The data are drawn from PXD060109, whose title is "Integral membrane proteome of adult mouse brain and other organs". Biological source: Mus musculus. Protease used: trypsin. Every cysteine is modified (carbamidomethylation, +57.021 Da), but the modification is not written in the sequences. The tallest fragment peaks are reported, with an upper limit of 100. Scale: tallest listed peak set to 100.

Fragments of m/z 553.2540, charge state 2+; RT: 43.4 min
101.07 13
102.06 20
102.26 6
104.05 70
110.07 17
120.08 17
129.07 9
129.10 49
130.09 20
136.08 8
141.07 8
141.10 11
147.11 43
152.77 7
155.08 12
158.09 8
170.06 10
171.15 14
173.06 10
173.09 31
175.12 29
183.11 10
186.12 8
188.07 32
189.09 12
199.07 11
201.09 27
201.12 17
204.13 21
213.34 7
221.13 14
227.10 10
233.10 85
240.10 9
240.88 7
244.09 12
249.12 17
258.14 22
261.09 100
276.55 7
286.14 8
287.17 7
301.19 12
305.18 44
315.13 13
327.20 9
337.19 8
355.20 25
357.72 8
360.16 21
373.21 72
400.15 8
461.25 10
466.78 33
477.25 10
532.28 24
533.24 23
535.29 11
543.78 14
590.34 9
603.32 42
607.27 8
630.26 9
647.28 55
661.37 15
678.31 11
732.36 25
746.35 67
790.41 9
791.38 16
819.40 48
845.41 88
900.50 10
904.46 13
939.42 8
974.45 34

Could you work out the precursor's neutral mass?
Applying (m/z − 1.00728) × 2 yields 1104.493 Da.

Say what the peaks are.
y1 147.11 | y3 373.21 | y4 533.24 | y5 647.28 | y6 746.35 | y7 845.41 | y8 974.45 | b2 261.09 | b3 360.16 | y1-H2O 129.10 | y1-NH3 130.09 | y2-H2O 258.14 | y3-H2O 355.20 | y5-NH3 630.26 | a2 233.10 | internal PE 227.10 | imm(E) 102.06 | imm(M) 104.05

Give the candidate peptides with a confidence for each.
* MEVVNCPEK | 0.99

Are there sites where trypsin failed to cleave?
None were missed.

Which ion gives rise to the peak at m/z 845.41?
m/z 845.41 is due to y7, that is, the last 7 residues (VVNCPEK), charge 1+.

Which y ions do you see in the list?
y1, y3, y4, y5, y6, y7 and y8.